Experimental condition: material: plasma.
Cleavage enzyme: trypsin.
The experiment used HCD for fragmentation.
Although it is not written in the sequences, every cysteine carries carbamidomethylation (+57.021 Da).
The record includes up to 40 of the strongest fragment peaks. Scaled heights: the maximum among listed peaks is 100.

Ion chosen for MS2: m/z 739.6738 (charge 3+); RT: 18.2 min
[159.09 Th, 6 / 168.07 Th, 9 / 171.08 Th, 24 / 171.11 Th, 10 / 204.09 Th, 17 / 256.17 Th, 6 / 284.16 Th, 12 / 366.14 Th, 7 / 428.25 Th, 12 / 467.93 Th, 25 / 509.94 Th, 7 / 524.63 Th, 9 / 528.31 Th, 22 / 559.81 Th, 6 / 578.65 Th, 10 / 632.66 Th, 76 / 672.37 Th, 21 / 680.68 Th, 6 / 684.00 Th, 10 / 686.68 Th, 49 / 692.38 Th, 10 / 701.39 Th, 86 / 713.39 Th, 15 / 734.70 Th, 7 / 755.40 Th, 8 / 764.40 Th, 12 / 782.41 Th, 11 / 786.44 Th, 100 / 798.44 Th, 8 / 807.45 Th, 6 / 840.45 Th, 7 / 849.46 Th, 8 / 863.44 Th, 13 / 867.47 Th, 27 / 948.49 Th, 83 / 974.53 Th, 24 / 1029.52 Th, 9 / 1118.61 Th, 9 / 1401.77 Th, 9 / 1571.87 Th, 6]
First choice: unknown
Neutral mass: 2216.000 Da